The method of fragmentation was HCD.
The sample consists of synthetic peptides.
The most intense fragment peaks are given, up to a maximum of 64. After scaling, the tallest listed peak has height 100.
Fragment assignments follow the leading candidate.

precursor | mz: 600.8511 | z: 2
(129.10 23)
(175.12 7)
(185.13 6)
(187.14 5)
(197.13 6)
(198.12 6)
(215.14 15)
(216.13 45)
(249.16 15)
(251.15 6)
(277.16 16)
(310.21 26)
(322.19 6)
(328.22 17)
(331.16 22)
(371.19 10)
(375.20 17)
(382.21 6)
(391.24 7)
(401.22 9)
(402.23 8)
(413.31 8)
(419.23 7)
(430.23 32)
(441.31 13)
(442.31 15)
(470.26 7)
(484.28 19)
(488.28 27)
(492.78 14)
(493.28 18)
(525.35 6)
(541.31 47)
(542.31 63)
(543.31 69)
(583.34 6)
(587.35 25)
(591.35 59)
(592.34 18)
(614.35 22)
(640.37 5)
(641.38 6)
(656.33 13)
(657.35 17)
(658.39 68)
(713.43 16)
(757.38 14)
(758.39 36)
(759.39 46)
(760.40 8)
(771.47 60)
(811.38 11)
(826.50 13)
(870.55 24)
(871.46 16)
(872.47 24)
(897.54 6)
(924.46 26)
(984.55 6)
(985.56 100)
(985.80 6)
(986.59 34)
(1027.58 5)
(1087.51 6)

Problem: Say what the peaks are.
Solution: 175.12 is y1 +R; 375.20 is y3 +AE; 488.28 is y4 +L; 587.35 is y5 +V; 658.39 is y6 +A; 771.47 is y7 +L; 870.55 is y8 +V; 985.56 is y9 +D; 493.28 is y9²⁺; 216.13 is b2 +SK; 331.16 is b3 +D; 430.23 is b4 +V; 543.31 is b5 +L; 614.35 is b6 +A; 713.43 is b7 +V; 826.50 is b8 +L; 897.54 is b9 +A; 640.37 is y6-H2O; 484.28 is y9-H2O²⁺; 198.12 is b2-H2O; 592.34 is precursor-NH3²⁺; 185.13 is LA internal

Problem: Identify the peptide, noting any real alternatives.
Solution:
* SKDVLAVLAER 99%
Probably co-isolated: LTLLTDPPTAR (2+), giving 215.14 is b2; 328.22 is b3; 441.31 is b4; 541.31 is y5; 656.33 is y6; 757.38 is y7